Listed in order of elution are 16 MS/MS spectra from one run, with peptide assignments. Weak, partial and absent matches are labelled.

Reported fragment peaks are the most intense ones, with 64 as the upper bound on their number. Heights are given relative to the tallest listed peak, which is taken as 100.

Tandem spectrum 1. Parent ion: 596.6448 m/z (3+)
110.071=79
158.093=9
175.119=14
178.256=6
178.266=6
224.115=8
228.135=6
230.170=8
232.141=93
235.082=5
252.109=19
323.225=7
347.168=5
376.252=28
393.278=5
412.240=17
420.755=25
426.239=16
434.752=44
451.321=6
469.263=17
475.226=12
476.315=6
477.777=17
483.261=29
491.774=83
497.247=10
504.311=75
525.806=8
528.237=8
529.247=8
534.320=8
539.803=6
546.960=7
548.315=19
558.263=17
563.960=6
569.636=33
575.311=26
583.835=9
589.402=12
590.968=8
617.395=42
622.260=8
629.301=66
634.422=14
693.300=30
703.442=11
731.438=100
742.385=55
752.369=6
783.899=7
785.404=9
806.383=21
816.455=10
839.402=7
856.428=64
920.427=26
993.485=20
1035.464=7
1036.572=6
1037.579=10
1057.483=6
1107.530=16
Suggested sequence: [+304.2071]-AQINHNIAM[+15.9949]QN[+0.9840]GR
P(correct): 0.99
Mods: a TMTpro tag on the N-terminus, oxidation on M9 and deamidation on N11 | Protein: Myozenin-2 (Myoz2, Q9JJW5) | Location: 79-91
Peak identities:
- 110.071: imm(H)
- 158.093: y1-NH3
- 175.119: y1
- 224.115: internal NH-CO
- 228.135: internal IN
- 232.141: y2
- 252.109: internal NH
- 347.168: y3
- 376.252: b1
- 426.239: b5-NH3 2+
- 434.752: b5 2+
- 475.226: y4
- 476.315: a2
- 483.261: b6-NH3 2+
- 491.774: b6 2+
- 497.247: y9-CH4SO 2+
- 504.311: b2
- 529.247: y9 2+
- 539.803: b7-NH3 2+
- 548.315: b7 2+
- 558.263: y5-CH4SO
- 575.311: precursor-CH4SO 3+
- 583.835: b8 2+
- 589.402: a3
- 590.968: precursor-NH3 3+
- 617.395: b3
- 622.260: y5
- 629.301: y6-CH4SO
- 693.300: y6
- 703.442: a4
- 731.438: b4
- 742.385: y7-CH4SO
- 806.383: y7
- 856.428: y8-CH4SO
- 920.427: y8
- 993.485: y9-CH4SO
- 1057.483: y9
- 1107.530: y10-CH4SO

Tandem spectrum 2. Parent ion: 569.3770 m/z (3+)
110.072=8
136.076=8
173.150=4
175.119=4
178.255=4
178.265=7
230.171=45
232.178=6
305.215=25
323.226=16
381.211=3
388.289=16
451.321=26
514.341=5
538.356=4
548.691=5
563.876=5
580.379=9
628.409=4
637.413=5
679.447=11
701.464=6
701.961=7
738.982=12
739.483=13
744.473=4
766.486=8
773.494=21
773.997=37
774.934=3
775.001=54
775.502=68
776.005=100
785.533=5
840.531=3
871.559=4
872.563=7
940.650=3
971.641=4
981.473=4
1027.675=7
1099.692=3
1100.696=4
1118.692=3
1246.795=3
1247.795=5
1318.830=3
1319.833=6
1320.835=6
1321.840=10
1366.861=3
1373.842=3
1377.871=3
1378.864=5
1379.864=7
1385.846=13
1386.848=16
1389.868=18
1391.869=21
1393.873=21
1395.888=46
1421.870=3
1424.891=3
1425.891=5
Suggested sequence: K[+304.2071]FVSGK[+304.2071]K[+304.2071]
P(correct): 0.60
Lower-ranked matches: [+304.2071]-KFVSGK[+304.2071]K[+304.2071] (prob. 0.15)
Peak identities (first sequence):
- 305.215: whole tag
- 451.321: y1
- 514.341: y4 2+
- 563.876: y5 2+
- 580.379: b2
- 628.409: b6 2+
- 637.413: y6 2+
- 679.447: b3
- 766.486: b4
- 940.650: y3
- 1027.675: y4

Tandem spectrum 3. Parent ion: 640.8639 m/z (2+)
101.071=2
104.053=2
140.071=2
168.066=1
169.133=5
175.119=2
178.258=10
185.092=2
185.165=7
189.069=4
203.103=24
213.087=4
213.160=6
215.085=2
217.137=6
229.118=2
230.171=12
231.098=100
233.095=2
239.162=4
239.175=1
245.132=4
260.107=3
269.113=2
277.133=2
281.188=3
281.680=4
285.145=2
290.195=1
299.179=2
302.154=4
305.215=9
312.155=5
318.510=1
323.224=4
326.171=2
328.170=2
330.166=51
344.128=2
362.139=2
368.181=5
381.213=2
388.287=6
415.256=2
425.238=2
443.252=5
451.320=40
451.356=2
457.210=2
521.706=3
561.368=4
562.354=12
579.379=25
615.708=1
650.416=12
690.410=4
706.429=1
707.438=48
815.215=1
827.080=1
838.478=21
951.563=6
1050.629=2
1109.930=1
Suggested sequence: TEVLMGAQK[+304.2071]
P(correct): 0.99
Mods: a TMTpro tag on K9 | Protein: Laminin subunit beta-2 (Lamb2, Q61292) | Location: 1369-1377
Peak identities:
- 101.071: imm(Q)
- 104.053: imm(M)
- 185.165: internal VL-CO
- 189.069: internal MG
- 203.103: a2
- 213.087: b2-H2O
- 213.160: internal VL
- 217.137: internal LM-CO
- 229.118: internal EV
- 231.098: b2
- 245.132: internal LM
- 260.107: internal MGA
- 302.154: internal LMG
- 305.215: whole tag
- 312.155: b3-H2O
- 330.166: b3
- 415.256: a4
- 425.238: b4-H2O
- 443.252: b4
- 451.320: y1
- 561.368: y2-H2O
- 562.354: y2-NH3
- 579.379: y2
- 650.416: y3
- 690.410: y4-NH3
- 707.438: y4
- 838.478: y5
- 951.563: y6
- 1050.629: y7

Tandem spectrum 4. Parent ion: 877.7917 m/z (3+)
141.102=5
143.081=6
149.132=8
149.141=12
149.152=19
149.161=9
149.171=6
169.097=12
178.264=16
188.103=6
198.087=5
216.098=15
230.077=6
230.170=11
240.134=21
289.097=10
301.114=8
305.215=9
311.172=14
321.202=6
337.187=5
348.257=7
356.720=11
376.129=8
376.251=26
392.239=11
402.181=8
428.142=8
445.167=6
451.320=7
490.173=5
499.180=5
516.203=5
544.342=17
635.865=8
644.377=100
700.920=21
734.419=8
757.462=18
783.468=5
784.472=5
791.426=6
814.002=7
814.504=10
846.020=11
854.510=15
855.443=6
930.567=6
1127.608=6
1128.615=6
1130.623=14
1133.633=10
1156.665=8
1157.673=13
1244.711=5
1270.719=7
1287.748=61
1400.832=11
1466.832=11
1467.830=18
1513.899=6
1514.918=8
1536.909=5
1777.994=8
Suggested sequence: NTNDANSC[+57.0215]QIIIPQNQVNRK[+304.2071]
P(correct): 0.90
Mods: carbamidomethylation on C8 and a TMTpro tag on K20
Peak identities:
- 188.103: a2
- 198.087: b2-H2O
- 216.098: b2
- 301.114: internal NDA
- 305.215: whole tag
- 376.129: internal SC[+57.0215]Q
- 402.181: internal C[+57.0215]QI
- 428.142: b4-NH3
- 445.167: b4
- 451.320: y1
- 490.173: internal NSC[+57.0215]Q
- 499.180: b5-NH3
- 516.203: b5
- 635.865: y8-NH3 2+
- 644.377: y8 2+
- 700.920: y9 2+
- 757.462: y10 2+
- 814.002: y11 2+
- 814.504: y11 2+ iso1
- 1270.719: y8-NH3
- 1287.748: y8
- 1400.832: y9

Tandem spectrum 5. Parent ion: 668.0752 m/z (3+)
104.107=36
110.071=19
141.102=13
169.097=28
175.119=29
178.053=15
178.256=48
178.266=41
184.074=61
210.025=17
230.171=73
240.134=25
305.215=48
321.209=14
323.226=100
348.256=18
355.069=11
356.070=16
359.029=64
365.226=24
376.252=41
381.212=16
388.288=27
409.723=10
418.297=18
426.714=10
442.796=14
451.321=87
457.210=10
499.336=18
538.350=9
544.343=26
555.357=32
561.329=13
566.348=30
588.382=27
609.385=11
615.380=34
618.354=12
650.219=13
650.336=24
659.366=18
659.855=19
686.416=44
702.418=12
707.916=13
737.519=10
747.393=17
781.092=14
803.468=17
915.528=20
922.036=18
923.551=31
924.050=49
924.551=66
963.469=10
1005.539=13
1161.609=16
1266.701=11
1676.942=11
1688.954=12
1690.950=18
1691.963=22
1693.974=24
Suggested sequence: [+304.2071]-K[+304.2071]FIW[+15.9949]TNHK[+304.2071]
P(correct): 0.40
Peak identities:
- 110.071: imm(H)
- 305.215: whole tag
- 442.796: b2 2+
- 451.321: y1
- 499.336: b3 2+
- 588.382: y2
- 702.418: y3
- 707.916: b6 2+
- 737.519: b1
- 803.468: y4
- 1005.539: y5

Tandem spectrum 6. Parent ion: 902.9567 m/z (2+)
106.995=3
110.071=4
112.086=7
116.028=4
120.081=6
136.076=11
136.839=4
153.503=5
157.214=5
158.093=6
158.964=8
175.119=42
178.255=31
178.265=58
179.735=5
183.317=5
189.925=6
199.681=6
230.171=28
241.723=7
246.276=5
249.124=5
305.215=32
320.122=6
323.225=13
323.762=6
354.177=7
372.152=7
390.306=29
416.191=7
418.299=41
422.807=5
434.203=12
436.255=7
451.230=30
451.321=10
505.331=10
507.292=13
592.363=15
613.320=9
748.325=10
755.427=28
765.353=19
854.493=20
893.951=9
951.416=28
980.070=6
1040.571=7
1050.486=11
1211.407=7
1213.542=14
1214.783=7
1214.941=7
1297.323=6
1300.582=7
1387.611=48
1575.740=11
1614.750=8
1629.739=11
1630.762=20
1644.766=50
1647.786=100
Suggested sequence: [+304.2071]-ISSYVGENAEFER
P(correct): 0.99
Mods: a TMTpro tag on the N-terminus | Protein: Succinyl-CoA:3-ketoacid coenzyme A transferase 1, mitochondrial (Oxct1, Q9D0K2) | Location: 112-124 | Peptide ends: one end was not made by the enzyme
Peak identities:
- 112.086: imm(R-NH3)
- 120.081: imm(F)
- 136.076: imm(Y)
- 158.093: y1-NH3
- 175.119: y1
- 305.215: whole tag
- 372.152: internal GENA
- 390.306: a1
- 418.299: b1
- 434.203: y3-NH3
- 451.230: y3
- 505.331: b2
- 592.363: b3
- 748.325: y6-NH3
- 755.427: b4
- 765.353: y6
- 854.493: b5
- 893.951: precursor-H2O 2+
- 951.416: y8
- 1050.486: y9
- 1213.542: y10
- 1300.582: y11
- 1387.611: y12

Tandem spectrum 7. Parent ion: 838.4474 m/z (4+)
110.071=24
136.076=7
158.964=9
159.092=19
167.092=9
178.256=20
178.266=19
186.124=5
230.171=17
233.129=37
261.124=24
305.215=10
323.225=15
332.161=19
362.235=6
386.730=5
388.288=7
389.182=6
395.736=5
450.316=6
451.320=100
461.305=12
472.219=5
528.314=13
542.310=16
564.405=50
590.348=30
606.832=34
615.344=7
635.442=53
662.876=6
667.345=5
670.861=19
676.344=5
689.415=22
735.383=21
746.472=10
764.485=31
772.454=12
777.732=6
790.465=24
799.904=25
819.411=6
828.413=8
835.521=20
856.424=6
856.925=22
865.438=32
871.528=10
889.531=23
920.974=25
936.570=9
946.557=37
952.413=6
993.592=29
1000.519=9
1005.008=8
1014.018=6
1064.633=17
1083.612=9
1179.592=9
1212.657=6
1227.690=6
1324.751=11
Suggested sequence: GVEVTVGHEQEEGGK[+304.2071]WPYAGTAEAIK[+304.2071]
P(correct): 0.90
Mods: a TMTpro tag on K15 and a TMTpro tag on K26
Peak identities:
- 110.071: imm(H)
- 136.076: imm(Y)
- 159.092: imm(W)
- 233.129: internal PY-CO
- 261.124: internal PY
- 305.215: whole tag
- 332.161: internal PYA
- 389.182: internal PYAG
- 451.320: y1
- 564.405: y2
- 635.442: y3
- 662.876: y10 2+
- 676.344: b16 3+
- 746.472: y4-H2O
- 764.485: y4
- 835.521: y5
- 920.974: b15 2+
- 936.570: y6
- 993.592: y7
- 1005.008: b16-H2O 2+
- 1014.018: b16 2+
- 1064.633: y8
- 1179.592: b19 2+
- 1227.690: y9
- 1324.751: y10

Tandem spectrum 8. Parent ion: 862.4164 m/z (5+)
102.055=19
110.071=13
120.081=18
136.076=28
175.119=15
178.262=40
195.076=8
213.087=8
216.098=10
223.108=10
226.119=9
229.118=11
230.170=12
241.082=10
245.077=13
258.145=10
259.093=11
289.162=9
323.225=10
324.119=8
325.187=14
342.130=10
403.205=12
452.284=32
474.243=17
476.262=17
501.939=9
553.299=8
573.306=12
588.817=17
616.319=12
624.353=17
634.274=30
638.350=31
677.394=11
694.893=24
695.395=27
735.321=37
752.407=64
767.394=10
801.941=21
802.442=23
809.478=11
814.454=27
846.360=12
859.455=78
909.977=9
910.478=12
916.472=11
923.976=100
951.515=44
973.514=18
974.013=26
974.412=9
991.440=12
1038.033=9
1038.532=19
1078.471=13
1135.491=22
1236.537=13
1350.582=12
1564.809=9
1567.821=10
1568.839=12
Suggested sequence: [+304.2071]-FPQHHPQVIDVDEVEETGVVFSYNTGSQQTC[+57.0215]ANNR via the M+1 peak
P(correct): 0.99
Mods: a TMTpro tag on the N-terminus and carbamidomethylation on C31 | Protein: Nidogen-1 (Nid1, P10493) | Location: 358-392
Peak identities:
- 102.055: imm(E)
- 110.071: imm(H)
- 120.081: imm(F)
- 136.076: imm(Y)
- 175.119: y1
- 216.098: internal NT
- 226.119: internal PQ
- 229.118: internal ID
- 241.082: internal EE-H2O
- 245.077: internal DE
- 258.145: internal TGV
- 259.093: internal EE
- 289.162: y2
- 325.187: internal PQV
- 403.205: y3
- 452.284: b1
- 474.243: y4
- 476.262: b5 2+
- 501.939: b10 3+
- 553.299: internal PQVID
- 573.306: b12 3+
- 588.817: b7 2+
- 616.319: b13 3+
- 634.274: y5
- 638.350: b8 2+
- 677.394: b3
- 694.893: b9 2+
- 695.395: b9 2+ iso1
- 735.321: y6
- 752.407: b10 2+
- 801.941: b11 2+
- 802.442: b11 2+ iso1
- 814.454: b4
- 846.360: y7-NH3
- 859.455: b12 2+
- 923.976: b13 2+
- 951.515: b5
- 973.514: b14 2+
- 974.013: b14 2+ iso1
- 974.412: y8-NH3
- 991.440: y8
- 1038.033: b15 2+
- 1038.532: b15 2+ iso1
- 1078.471: y9
- 1135.491: y10
- 1236.537: y11
- 1350.582: y12

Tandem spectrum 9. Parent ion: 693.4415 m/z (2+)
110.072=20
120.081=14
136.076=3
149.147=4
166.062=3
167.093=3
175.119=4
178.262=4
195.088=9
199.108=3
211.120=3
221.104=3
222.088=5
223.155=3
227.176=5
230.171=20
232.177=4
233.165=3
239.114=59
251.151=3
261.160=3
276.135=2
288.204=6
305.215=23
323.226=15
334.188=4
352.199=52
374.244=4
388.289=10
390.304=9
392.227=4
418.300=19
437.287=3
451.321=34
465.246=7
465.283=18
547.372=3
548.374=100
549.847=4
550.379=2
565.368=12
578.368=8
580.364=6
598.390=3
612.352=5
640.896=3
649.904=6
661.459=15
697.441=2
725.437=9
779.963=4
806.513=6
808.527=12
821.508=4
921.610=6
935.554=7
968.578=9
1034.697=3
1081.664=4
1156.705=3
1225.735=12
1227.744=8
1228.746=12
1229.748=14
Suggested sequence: THILLFLPK[+304.2071]
P(correct): 0.90
Mods: a TMTpro tag on K9 | Protein: Protein disulfide-isomerase (P4hb, P09103) | Location: 257-265
Peak identities:
- 110.072: imm(H)
- 120.081: imm(F)
- 211.120: a2
- 221.104: b2-H2O
- 223.155: internal HI-CO
- 227.176: internal IL
- 233.165: internal LF-CO
- 239.114: b2
- 251.151: internal HI
- 261.160: internal LF
- 305.215: whole tag
- 334.188: b3-H2O
- 352.199: b3
- 374.244: internal LLF
- 437.287: a4
- 451.321: y1
- 465.283: b4
- 548.374: y2
- 578.368: b5
- 661.459: y3
- 697.441: a6
- 725.437: b6
- 808.527: y4
- 921.610: y5
- 1034.697: y6

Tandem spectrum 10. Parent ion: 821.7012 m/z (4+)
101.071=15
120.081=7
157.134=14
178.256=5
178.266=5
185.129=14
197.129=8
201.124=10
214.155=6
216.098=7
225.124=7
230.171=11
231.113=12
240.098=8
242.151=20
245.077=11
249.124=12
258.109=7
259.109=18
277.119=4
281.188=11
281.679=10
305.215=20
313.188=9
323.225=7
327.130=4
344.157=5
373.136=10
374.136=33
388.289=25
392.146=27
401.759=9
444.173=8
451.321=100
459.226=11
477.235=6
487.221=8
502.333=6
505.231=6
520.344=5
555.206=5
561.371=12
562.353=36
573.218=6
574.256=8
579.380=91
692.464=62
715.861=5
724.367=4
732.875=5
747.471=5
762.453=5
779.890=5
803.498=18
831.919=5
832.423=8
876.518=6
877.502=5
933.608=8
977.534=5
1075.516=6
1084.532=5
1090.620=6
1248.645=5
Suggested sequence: EFDISQQNSK[+304.2071]IEDEQALALQLQK[+304.2071]
P(correct): 0.90
Mods: a TMTpro tag on K10 and a TMTpro tag on K23 | Protein: Myosin-6 (Myh6, Q02566) | Location: 1086-1108
Peak identities:
- 101.071: imm(Q)
- 120.081: imm(F)
- 157.134: internal AL-CO
- 185.129: internal AL
- 201.124: internal IS
- 214.155: internal LQ-CO
- 216.098: internal SQ
- 240.098: internal EQ-H2O
- 242.151: internal LQ
- 245.077: internal ED
- 249.124: a2
- 258.109: internal EQ
- 259.109: b2-H2O
- 277.119: b2
- 281.679: y2-NH3 2+
- 305.215: whole tag
- 313.188: internal QAL
- 344.157: internal SQQ
- 373.136: internal DEQ
- 374.136: b3-H2O
- 392.146: b3
- 444.173: internal DEQA
- 451.321: y1
- 477.235: a4
- 487.221: b4-H2O
- 502.333: internal SK[+304.2071]-H2O
- 505.231: b4
- 520.344: internal SK[+304.2071]
- 561.371: y2-H2O
- 562.353: y2-NH3
- 574.256: b5-H2O
- 579.380: y2
- 692.464: y3
- 732.875: b10-NH3 2+
- 747.471: internal NSK[+304.2071]I
- 803.498: y4-NH3
- 933.608: y5
- 1075.516: b16-NH3 2+

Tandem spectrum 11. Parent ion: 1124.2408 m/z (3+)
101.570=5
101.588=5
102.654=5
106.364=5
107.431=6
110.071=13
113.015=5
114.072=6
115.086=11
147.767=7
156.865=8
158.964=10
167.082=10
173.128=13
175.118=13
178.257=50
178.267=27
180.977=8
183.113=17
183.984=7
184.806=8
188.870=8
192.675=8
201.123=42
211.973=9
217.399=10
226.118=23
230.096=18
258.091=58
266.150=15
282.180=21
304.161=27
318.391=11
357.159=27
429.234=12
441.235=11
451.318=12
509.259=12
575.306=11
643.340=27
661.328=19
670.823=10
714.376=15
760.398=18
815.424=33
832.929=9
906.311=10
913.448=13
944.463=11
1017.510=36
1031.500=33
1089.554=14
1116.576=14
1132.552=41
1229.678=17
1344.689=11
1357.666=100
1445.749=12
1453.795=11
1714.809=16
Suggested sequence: VTVEPSPELHVWAVLPC[+57.0215]VPQTSETAPLEER
P(correct): 0.90
Mods: carbamidomethylation on C17 | Protein: Iron-sulfur cluster assembly factor IBA57, mitochondrial (Iba57, Q8CAK1) | Location: 150-179
Peak identities:
- 110.071: imm(H)
- 173.128: a2
- 175.118: y1
- 183.113: b2-H2O
- 201.123: b2
- 226.118: internal PQ
- 230.096: internal PC[+57.0215]-CO
- 258.091: internal PC[+57.0215]
- 282.180: b3-H2O
- 304.161: y2
- 357.159: internal PC[+57.0215]V
- 429.234: b4
- 643.340: y5
- 661.328: internal PSPELH
- 670.823: y12-NH3 2+
- 714.376: y6
- 815.424: y7
- 944.463: y8
- 1031.500: y9
- 1089.554: b10
- 1132.552: y10
- 1357.666: y12
- 1445.749: b13

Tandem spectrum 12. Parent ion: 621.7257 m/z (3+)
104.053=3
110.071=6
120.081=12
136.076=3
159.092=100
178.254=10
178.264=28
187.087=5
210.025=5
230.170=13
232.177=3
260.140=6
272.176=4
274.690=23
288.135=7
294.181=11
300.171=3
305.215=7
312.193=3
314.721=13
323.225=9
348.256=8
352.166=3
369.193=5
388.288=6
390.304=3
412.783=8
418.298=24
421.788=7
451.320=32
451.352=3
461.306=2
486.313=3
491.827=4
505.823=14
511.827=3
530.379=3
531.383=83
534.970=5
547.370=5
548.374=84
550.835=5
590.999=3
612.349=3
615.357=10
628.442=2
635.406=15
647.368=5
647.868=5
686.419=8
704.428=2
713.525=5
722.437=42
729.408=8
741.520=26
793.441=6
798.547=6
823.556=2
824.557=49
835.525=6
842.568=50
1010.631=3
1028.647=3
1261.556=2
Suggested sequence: [+304.2071]-LLPLTWLSSPK[+304.2071]
P(correct): 0.99
Mods: a TMTpro tag on the N-terminus and a TMTpro tag on K11 | Peptide ends: one end was not made by the enzyme
Peak identities:
- 159.092: imm(W)
- 260.140: internal TW-CO
- 272.176: internal WL-CO
- 274.690: y2 2+
- 288.135: internal TW
- 294.181: internal PLT-H2O
- 300.171: internal WL
- 305.215: whole tag
- 312.193: internal PLT
- 390.304: a1
- 418.298: b1
- 451.320: y1
- 531.383: b2
- 548.374: y2
- 628.442: b3
- 635.406: y3
- 704.428: y4-H2O
- 713.525: a4
- 722.437: y4
- 741.520: b4
- 824.557: b5-H2O
- 835.525: y5
- 842.568: b5
- 1010.631: b6-H2O
- 1028.647: b6

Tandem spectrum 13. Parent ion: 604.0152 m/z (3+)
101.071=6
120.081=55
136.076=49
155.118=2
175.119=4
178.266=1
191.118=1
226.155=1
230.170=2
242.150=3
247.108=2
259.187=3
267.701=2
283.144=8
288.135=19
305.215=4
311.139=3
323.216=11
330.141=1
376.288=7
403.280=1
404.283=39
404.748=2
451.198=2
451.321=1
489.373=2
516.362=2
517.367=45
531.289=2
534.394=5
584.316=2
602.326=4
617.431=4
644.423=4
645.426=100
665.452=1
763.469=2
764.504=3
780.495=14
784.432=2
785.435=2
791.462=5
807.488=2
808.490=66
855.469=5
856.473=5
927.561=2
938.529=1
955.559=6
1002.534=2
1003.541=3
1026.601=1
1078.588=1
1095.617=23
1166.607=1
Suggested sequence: [+304.2071]-VIQYFAS[-18.0106]IAAIGDR
P(correct): 0.90
Mods: a TMTpro tag on the N-terminus and dehydration on S7 | Protein: Myosin-6 (Myh6, Q02566) | Location: 191-204
Peak identities:
- 101.071: imm(Q)
- 120.081: imm(F)
- 136.076: imm(Y)
- 175.119: y1
- 242.150: internal IQ
- 283.144: internal YF-CO
- 288.135: internal FAS[-18.0106]
- 305.215: whole tag
- 311.139: internal YF
- 330.141: y3-NH3
- 376.288: a1
- 404.283: b1
- 451.198: internal YFAS[-18.0106]
- 489.373: a2
- 517.367: b2
- 531.289: y5
- 584.316: y6-H2O
- 602.326: y6
- 617.431: a3
- 645.426: b3
- 780.495: a4
- 784.432: y8
- 791.462: b4-NH3
- 808.490: b4
- 855.469: y9
- 856.473: y9 iso1
- 927.561: a5
- 938.529: b5-NH3
- 955.559: b5
- 1002.534: y10
- 1026.601: b6
- 1078.588: b7-NH3
- 1095.617: b7

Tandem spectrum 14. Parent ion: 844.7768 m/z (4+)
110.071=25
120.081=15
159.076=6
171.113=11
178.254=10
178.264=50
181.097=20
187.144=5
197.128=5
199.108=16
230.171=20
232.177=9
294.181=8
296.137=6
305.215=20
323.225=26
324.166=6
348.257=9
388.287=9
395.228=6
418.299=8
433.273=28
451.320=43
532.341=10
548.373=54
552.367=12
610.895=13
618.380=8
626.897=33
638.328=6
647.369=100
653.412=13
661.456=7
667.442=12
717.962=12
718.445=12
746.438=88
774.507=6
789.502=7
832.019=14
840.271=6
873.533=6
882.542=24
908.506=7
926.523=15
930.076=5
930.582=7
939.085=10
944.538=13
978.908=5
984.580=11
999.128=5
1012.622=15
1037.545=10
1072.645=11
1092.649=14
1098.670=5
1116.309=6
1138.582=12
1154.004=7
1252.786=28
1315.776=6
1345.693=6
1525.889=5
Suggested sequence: [+304.2071]-LAEGLK[+304.2071]LTLDTIFVPNTGK[+304.2071]K[+304.2071] via the M+1 peak
P(correct): 0.99
Mods: a TMTpro tag on the N-terminus, a TMTpro tag on K6, a TMTpro tag on K19 and a TMTpro tag on K20 | Protein: Non-selective voltage-gated ion channel VDAC3 (Vdac3, Q60931) | Location: 91-110
Peak identities:
- 120.081: imm(F)
- 305.215: whole tag
- 418.299: b1
- 451.320: y1
- 610.895: b6 2+
- 618.380: b3
- 626.897: y6 2+
- 667.442: b7 2+
- 717.962: b8 2+
- 774.507: b9 2+
- 832.019: b10 2+
- 840.271: precursor-NH3 4+
- 873.533: b11-H2O 2+
- 882.542: b11 2+
- 930.076: b12-H2O 2+
- 930.582: b12-H2O 2+ iso1
- 939.085: b12 2+
- 1012.622: b13 2+
- 1252.786: y6

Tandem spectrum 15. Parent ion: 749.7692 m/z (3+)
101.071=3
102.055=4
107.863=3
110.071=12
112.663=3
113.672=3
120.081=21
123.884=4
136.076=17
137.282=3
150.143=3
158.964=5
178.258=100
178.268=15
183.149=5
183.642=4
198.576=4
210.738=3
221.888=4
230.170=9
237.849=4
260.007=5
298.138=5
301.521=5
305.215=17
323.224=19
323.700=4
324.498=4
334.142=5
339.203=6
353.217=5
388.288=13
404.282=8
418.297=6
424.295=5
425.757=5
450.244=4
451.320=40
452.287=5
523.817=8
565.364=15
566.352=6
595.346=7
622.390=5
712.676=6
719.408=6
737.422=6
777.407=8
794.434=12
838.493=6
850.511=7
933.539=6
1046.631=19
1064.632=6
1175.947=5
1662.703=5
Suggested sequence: LPAGLPTSLLTLYLDNNK[+304.2071]
P(correct): 0.90
Mods: a TMTpro tag on K18 | Protein: Lumican (Lum, P51885) | Location: 199-216
Peak identities:
- 136.076: imm(Y)
- 183.149: a2
- 305.215: whole tag
- 339.203: b4
- 424.295: a5
- 451.320: y1
- 452.287: b5
- 565.364: y2
- 719.408: b8-H2O
- 737.422: b8
- 777.407: y4-NH3
- 794.434: y4
- 850.511: b9
- 1046.631: b11-H2O
- 1064.632: b11

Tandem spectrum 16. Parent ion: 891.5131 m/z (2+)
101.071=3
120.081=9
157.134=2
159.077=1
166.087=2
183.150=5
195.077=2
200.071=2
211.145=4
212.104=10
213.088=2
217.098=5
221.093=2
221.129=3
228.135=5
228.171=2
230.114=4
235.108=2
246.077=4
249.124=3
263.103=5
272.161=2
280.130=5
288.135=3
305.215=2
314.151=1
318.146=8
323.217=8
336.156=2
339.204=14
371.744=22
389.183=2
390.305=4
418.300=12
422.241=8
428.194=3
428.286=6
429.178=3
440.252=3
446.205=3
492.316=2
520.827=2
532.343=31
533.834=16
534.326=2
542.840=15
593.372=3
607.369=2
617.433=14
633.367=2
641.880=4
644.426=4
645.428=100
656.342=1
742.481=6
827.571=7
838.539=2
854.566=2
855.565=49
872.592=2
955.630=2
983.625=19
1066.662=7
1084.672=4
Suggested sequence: [+304.2071]-INLPIQTFSALNF
P(correct): 0.99
Mods: a TMTpro tag on the N-terminus | Protein: Desmin (Des, P31001) | Location: 415-427 | Peptide ends: one end was not made by the enzyme
Peak identities:
- 101.071: imm(Q)
- 120.081: imm(F)
- 159.077: internal SA
- 166.087: y1
- 183.150: internal LP-CO
- 211.145: internal LP
- 212.104: internal QT-H2O
- 217.098: internal FS-H2O
- 221.129: internal TF-CO
- 228.135: internal NL
- 230.114: internal QT
- 235.108: internal FS
- 249.124: internal TF
- 263.103: y2-NH3
- 272.161: internal SAL
- 280.130: y2
- 305.215: whole tag
- 318.146: internal TFS-H2O
- 336.156: internal TFS
- 339.204: internal PIQ
- 390.305: a1
- 418.300: b1
- 440.252: internal PIQT
- 532.343: b2
- 617.433: a3
- 645.428: b3
- 742.481: b4
- 827.571: a5
- 838.539: b5-NH3
- 855.565: b5
- 955.630: a6
- 983.625: b6
- 1066.662: b7-H2O
- 1084.672: b7

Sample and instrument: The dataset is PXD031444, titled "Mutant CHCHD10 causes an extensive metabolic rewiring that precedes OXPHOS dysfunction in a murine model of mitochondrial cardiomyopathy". The sample material stems from Mus musculus. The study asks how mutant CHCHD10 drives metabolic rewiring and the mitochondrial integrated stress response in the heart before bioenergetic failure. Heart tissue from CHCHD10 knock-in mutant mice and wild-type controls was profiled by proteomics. Experimental condition: material: heart. Digestion protease: trypsin. Measured on Orbitrap Fusion Lumos (HCD).